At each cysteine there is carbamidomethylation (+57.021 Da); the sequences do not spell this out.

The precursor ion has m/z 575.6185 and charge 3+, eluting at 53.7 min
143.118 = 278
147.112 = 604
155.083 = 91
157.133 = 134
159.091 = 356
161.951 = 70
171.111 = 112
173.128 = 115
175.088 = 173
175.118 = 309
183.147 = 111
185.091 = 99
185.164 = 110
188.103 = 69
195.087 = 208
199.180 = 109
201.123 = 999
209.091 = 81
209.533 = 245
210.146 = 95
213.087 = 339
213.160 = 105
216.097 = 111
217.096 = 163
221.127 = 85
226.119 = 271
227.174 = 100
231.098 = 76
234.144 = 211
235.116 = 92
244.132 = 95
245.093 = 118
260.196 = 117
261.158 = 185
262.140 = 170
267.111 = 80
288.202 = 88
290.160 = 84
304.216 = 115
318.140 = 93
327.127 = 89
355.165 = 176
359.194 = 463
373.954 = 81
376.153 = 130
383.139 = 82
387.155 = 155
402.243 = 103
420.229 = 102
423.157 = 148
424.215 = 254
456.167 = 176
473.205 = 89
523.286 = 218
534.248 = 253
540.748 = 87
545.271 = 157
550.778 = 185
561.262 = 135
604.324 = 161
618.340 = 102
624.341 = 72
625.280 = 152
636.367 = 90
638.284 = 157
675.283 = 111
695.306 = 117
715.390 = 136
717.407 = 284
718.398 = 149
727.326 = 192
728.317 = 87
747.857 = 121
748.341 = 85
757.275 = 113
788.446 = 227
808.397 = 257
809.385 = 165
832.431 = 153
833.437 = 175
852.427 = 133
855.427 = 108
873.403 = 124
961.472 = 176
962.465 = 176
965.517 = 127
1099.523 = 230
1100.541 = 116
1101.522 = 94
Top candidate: PPDYWTIHGLWPDK (prob. 0.99)
Calculated monoisotopic mass: 1723.8358 Da
Precursor mass error: -1.3 ppm
Observed mass: 1723.834 Da
Assigned peaks:
y(1)	147.112
immonium W	159.091
y(2)-H2O	244.132
y(2)	262.140
y(3)	359.194
b(4)	473.205
b(9)++	534.248
y(4)	545.271
y(6)	715.390
y(7)	852.427
b(7)	873.403
y(8)	965.517

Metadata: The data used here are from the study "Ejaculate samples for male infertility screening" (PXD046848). Source organism: Homo sapiens. Conditions of this sample: material: seminal plasma; clinical group: healthy normozoospermic fertile. Digestion of the proteins employed trypsin. The instrument used was Q Exactive HF.